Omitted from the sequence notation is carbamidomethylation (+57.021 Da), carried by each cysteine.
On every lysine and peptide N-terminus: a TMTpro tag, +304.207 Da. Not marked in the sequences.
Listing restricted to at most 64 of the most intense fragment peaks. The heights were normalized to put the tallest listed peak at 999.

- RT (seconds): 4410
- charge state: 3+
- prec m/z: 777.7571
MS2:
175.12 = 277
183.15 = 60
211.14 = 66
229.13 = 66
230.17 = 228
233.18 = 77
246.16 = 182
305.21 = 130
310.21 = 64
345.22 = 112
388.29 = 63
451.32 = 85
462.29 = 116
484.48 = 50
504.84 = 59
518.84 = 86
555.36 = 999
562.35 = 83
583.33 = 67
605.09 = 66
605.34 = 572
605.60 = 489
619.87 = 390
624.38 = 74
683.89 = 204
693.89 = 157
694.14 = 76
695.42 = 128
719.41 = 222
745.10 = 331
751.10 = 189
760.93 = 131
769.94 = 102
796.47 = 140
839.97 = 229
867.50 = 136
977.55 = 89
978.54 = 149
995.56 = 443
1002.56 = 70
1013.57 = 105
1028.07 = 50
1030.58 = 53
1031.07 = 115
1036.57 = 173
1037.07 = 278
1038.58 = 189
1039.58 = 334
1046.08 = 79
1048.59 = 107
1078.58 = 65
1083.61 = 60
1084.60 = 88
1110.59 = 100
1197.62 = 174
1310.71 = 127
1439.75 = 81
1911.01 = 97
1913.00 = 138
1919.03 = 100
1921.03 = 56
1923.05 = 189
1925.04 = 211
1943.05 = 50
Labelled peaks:
| m/z | ion |
|---|---|
| 555.36 | y5 |
| 995.56 | y10-H3PO4 |
| 619.87 | b6^2 |
| 745.10 | p-H3PO4^3 |
| 175.12 | y1 |
| 839.97 | b11-H3PO4^2 |
| 719.41 | b8^2 |
| 683.89 | b7^2 |
| 246.16 | y2 |
| 1197.62 | y12-H3PO4 |
| 796.47 | y8-H3PO4 |
| 867.50 | y9-H3PO4 |
| 760.93 | b9-H2O^2 |
| 305.21 | whole tag |
| 695.42 | y7-H3PO4 |
| 1310.71 | y13-H3PO4 |
| 462.29 | b3^2 |
| 345.22 | y3 |
| 769.94 | b9^2 |
| 1110.59 | y11-H3PO4 |
| 518.84 | b4^2 |
| 562.35 | b5^2 |
| 1439.75 | y14-H3PO4 |
| 624.38 | y6-H3PO4 |
| 211.14 | internal PI |
| 229.13 | y2-NH3 |
| 310.21 | internal PIV |
| 183.15 | internal PI-CO |
Hits:
* GKELSDQATAS(ph)PIVAR [confident, 99%]
Mods: phosphorylation on S11
Molecular formula: C85[13C]14H170N23[15N]4O34P
Calculated mass: 2330.2492 Da
Share of listed intensity explained: 51%
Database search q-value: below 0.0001
Protein: WD repeat-containing protein 44 (WDR44, Q5JSH3)
Species: Homo sapiens
Precursor neutral mass: 2330.249 Da

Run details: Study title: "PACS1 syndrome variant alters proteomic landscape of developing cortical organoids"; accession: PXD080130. The sample was sourced from Homo sapiens. Recorded for this sample: material: cortical organoids. The protein sample was treated with trypsin for digestion. The spectra come from Orbitrap Fusion Lumos, and fragmentation was by HCD.